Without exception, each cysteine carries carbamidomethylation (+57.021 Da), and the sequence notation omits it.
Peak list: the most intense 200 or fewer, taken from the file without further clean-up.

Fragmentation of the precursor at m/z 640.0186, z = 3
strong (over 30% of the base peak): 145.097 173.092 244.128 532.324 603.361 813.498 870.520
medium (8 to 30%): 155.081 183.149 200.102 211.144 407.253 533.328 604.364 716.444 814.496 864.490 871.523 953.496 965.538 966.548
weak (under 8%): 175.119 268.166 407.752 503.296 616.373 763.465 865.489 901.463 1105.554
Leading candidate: TAAVAKEETFGPLAPLFR
Conf.: 99%
PTMs: none; Elemental formula: C89H140N22O25; Calculated mass: 1917.0360 Da; Measured neutral mass: 1917.034 Da; Order taken from the database: T1-A2, V4-T9, P15-F17
Annotation:
* 145.097 = a2
* 155.081 = b2-H2O
* 173.092 = b2
* 175.119 = y1
* 183.149 = PL-CO internal
* 211.144 = PL internal
* 244.128 = b3
* 268.166 = GPL internal
* 407.253 = y7^2+
* 407.752 = y7^2+ isotope
* 532.324 = y4
* 533.328 = y4 isotope
* 603.361 = y5
* 604.364 = y5 isotope
* 716.444 = y6
* 813.498 = y7
* 814.496 = y7 isotope
* 870.520 = y8
* 871.523 = y8 isotope
* 901.463 = b9
* 1105.554 = b11

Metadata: Sample species: Pseudomonas putida KT2440. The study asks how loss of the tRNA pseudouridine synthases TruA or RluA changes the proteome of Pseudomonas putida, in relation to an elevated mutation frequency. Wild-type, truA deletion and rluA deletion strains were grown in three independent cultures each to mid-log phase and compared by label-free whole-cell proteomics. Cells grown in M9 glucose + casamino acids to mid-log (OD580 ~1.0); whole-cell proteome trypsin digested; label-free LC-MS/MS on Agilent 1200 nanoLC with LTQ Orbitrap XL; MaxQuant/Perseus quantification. Recorded for this sample: strain: PaW85 (KT2440 isogenic); material: whole cells; genotype: truA deletion; medium: M9 glucose + casamino acids; time: mid-log phase. enzyme=trypsin. Data acquired on LTQ Orbitrap XL.